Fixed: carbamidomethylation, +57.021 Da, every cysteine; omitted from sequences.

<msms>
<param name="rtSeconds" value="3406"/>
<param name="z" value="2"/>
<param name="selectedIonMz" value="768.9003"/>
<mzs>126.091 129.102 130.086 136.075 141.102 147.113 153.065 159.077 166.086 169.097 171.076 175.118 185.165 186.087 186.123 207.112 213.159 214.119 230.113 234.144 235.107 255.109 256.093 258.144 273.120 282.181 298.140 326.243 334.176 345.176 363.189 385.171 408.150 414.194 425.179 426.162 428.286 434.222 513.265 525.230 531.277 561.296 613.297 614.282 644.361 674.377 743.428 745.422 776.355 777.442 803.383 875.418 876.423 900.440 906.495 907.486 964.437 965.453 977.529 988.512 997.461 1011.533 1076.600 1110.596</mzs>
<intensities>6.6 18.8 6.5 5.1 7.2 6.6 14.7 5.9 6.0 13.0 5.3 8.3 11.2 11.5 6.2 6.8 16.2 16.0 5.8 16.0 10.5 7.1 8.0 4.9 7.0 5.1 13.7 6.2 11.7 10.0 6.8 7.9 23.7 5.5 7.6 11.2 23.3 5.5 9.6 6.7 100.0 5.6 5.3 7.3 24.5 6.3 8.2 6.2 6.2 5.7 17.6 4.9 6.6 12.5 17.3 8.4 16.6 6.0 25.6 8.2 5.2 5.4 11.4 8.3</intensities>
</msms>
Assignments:
147.113 y1
234.144 y2
363.189 y3
434.222 y4
531.277 y5
644.361 y6
743.428 y7
906.495 y8
977.529 y9
1076.600 y10
186.087 b2
273.120 b3
129.102 y1-H2O
130.086 y1-NH3
345.176 y3-H2O
513.265 y5-H2O
255.109 b3-H2O
256.093 b3-NH3
613.297 b7-H2O
614.282 b7-NH3
776.355 b8-H2O
875.418 b9-H2O
988.512 b10-H2O
141.102 internal-PA-CO
169.097 internal-PA
185.165 internal-VL-CO
207.112 internal-AY-CO
213.159 internal-VL
235.107 internal-AY
282.181 internal-LPA
298.140 internal-PAE
334.176 internal-VAY
385.171 internal-PAES
136.075 imm. Y
Peptide candidates:
* QGSSTVAYVLPAESK	99%
Formula: C67H109N17O24; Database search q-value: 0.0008; Precursor neutral mass: 1535.786 Da; Order not fixed by the main ion series: Q1-G2, S4-T5

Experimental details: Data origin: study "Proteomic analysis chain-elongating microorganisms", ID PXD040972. Recorded for this sample: organism: Clostridium kluyveri-dominated enrichment culture; material: cell pellet; medium: mineral medium. Peptides were generated by digestion with trypsin. Recorded with HCD fragmentation (instrument: Q Exactive).